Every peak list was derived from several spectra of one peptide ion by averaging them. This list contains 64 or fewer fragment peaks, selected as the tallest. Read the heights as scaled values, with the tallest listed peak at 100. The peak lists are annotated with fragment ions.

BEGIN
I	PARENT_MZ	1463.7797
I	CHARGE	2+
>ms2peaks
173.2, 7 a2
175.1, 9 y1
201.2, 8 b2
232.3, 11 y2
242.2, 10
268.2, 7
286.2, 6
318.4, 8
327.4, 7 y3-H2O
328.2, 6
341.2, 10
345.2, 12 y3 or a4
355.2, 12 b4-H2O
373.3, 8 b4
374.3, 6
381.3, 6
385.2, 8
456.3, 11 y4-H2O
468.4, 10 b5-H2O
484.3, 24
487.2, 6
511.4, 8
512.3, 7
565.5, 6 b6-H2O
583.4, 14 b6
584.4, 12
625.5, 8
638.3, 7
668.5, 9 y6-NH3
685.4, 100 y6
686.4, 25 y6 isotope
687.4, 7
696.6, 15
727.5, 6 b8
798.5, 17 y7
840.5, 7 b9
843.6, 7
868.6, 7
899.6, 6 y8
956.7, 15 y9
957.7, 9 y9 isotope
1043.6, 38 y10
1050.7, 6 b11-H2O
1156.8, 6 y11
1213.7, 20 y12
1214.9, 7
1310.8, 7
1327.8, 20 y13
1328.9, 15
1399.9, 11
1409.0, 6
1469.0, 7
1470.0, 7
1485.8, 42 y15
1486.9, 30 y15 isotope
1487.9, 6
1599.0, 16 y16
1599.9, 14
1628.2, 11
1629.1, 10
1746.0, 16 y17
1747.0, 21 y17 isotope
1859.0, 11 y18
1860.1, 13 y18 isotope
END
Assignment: SIGDLPSGLEVLFLSANGISGTIPNEIGR, 0.99
Formula: C129H212N34O43
Calculated mass: 2925.5448 Da
Bond coverage: 19 of 28
Order taken from the database: S1-I2, G3-D4, L5-P6, S7-G8, E10-V11, S15-A16, P24-I27

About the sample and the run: Derived from Zea mays. Spectra were acquired by HCD fragmentation. MS2 resolution: low (0.5 m/z tolerance).